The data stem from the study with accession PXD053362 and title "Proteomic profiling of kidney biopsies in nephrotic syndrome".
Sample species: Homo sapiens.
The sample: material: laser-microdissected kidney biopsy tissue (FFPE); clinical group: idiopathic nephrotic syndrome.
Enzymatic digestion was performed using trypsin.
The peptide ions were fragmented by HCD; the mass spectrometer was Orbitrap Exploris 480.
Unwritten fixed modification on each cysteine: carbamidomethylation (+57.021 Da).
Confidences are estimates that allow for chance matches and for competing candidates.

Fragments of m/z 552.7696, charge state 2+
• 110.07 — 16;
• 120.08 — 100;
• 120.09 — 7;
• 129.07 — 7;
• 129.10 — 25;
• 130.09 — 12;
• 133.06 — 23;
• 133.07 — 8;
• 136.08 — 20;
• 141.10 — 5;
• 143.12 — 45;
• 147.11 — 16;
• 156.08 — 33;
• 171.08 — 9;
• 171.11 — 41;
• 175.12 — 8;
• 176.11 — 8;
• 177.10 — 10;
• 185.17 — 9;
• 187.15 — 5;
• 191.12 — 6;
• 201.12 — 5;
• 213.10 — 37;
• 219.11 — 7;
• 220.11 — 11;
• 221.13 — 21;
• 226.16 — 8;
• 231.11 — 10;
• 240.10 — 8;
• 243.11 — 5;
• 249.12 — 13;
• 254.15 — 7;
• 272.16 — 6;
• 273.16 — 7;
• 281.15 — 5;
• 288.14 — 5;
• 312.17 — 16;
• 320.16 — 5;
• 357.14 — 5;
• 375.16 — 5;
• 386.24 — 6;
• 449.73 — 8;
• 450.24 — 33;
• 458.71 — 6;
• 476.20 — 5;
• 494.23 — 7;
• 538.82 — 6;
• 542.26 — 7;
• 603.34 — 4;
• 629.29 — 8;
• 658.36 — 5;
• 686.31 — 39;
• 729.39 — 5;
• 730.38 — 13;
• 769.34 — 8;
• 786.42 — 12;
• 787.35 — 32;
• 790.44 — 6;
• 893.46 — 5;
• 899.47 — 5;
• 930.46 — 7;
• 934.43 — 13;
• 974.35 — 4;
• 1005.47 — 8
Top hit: VAFTGSTEVGH [very high]
Mods: none
Error: -0.1 ppm
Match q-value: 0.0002
Observed mass: 1103.525 Da
Marked peaks: 110.07 is immonium H | 120.08 is immonium F | 143.12 is a2 | 156.08 is y1 | 171.11 is b2 | 191.12 is internal-AF-CO | 213.10 is y2 | 219.11 is internal-AF | 221.13 is internal-FT-CO | 231.11 is internal-FT-H2O | 249.12 is internal-FT | 312.17 is y3 | 320.16 is internal-AFT | 458.71 is y9-H2O(2+) | 494.23 is y10-H2O(2+) | 542.26 is y5 | 629.29 is y6 | 686.31 is y7 | 769.34 is y8-H2O | 787.35 is y8 | 934.43 is y9 | 1005.47 is y10